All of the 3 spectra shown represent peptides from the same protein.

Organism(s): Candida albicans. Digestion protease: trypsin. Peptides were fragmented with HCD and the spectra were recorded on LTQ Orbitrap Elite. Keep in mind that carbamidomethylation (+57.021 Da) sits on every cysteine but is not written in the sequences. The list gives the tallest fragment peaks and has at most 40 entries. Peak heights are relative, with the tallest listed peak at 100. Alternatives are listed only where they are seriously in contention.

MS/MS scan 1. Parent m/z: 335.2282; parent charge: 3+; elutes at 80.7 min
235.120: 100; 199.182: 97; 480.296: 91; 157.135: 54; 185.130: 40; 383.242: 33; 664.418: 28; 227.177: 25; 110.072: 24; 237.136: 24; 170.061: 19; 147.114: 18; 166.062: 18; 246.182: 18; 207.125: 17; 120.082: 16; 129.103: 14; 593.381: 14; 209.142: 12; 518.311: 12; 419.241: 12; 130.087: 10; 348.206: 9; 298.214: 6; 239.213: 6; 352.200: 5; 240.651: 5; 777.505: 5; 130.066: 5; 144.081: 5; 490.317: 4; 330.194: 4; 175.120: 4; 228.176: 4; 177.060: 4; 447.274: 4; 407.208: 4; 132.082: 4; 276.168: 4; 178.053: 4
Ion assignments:
235.120 → internal-PH
199.182 → a2
480.296 → y4
157.135 → internal-LA-CO
185.130 → internal-LA
383.242 → y3
664.418 → y6
227.177 → b2
110.072 → Imm-H
237.136 → internal-HV
147.114 → y1
246.182 → y2
207.125 → internal-PH-CO
129.103 → y1-H2O
593.381 → y5
209.142 → internal-HV-CO
419.241 → internal-ALPH
130.087 → y1-NH3
348.206 → internal-LPH
298.214 → internal-ILA
240.651 → y4++
777.505 → y7
447.274 → internal-LPHV
Plausible peptides:
1) LILALPHVK: 0.99

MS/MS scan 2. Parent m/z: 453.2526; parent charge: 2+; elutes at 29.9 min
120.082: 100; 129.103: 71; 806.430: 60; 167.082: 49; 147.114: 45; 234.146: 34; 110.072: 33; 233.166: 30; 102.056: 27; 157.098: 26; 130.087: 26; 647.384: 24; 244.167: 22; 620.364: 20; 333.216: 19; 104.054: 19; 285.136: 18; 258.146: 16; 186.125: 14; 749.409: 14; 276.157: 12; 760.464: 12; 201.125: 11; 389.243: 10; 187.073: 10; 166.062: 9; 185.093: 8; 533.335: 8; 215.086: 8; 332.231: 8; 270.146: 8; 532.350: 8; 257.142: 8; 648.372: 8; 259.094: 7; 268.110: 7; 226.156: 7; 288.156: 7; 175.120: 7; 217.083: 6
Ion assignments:
129.103 → a2
806.430 → y8
147.114 → y1
234.146 → y2
102.056 → Imm-E
157.098 → b2
130.087 → y1-NH3
620.364 → y6
333.216 → y3
258.146 → a3
749.409 → y7
201.125 → internal-SL
187.073 → internal-GE
533.335 → y5
270.146 → internal-SSL-H2O
288.156 → internal-SSL
217.083 → internal-ES
Plausible peptides:
1) VGESSLVSK: 0.99

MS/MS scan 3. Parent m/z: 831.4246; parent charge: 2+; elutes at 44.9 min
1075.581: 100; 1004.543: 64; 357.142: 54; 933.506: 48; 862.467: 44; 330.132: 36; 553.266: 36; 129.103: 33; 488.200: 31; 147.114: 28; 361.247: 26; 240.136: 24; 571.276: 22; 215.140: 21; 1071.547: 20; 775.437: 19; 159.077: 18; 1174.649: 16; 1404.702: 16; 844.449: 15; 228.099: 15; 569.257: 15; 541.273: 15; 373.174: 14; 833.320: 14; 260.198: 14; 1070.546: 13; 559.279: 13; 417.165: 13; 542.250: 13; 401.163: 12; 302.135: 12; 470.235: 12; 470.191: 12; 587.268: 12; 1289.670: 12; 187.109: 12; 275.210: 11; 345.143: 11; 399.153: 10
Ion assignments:
1075.581 → y11
1004.543 → y10
933.506 → y9
862.467 → y8
330.132 → internal-VDD
129.103 → y1-H2O
488.200 → b5
147.114 → y1
240.136 → b3-H2O
775.437 → y7
159.077 → b2
1174.649 → y12
1404.702 → y14
569.257 → b6-H2O
373.174 → b4
559.279 → a6
417.165 → internal-SVDD
302.135 → internal-SVD
470.191 → b5-H2O
587.268 → b6
1289.670 → y13
187.109 → internal-SV
275.210 → y2
Plausible peptides:
1) ASVDDVAAASGSNELKK: 0.99

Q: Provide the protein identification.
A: Coatomer subunit beta (SEC26, Q5A6M6).

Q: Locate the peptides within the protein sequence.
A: LILALPHVK (436-444), VGESSLVSK (598-606), ASVDDVAAASGSNELKK (688-704).

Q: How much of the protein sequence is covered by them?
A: 4%, that is 35 of 952 residues.